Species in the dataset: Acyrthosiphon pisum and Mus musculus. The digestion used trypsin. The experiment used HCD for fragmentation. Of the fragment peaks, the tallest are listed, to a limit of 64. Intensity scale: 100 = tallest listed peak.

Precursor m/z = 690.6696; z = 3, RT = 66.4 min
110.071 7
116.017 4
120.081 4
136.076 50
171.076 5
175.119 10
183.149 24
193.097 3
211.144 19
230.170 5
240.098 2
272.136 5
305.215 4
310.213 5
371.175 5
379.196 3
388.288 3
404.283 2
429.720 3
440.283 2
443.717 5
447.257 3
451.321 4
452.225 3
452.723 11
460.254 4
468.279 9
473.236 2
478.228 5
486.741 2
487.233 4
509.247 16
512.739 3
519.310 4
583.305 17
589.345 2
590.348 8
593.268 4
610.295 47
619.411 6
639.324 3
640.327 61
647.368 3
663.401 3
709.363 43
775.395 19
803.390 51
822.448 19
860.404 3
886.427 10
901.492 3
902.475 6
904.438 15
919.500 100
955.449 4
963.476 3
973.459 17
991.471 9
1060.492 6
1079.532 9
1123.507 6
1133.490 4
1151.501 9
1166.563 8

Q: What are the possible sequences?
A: [TMTpro]-YDGYTSC[Carbamidomethyl]PLVTGYNR
Confidence: 0.99

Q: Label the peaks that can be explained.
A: imm Y at 136.08 | y1 at 175.12 | int. PL-CO at 183.15 | int. PL at 211.14 | y2-NH3 at 272.14 | whole tag at 305.22 | int. PLV at 310.21 | int. C[Carbamidomethyl]PL at 371.18 | a1 at 440.28 | y3 at 452.23 | y8^2 at 460.25 | b1 at 468.28 | y4 at 509.25 | b2 at 583.31 | y5-NH3 at 593.27 | y5 at 610.30 | b3 at 640.33 | y6 at 709.36 | a4 at 775.40 | b4 at 803.39 | y7 at 822.45 | b5-H2O at 886.43 | y8-H2O at 901.49 | y8-NH3 at 902.48 | b5 at 904.44 | y8 at 919.50 | a6 at 963.48 | b6-H2O at 973.46 | b6 at 991.47 | y9 at 1079.53 | a7 at 1123.51 | b7-H2O at 1133.49 | b7 at 1151.50 | y10 at 1166.56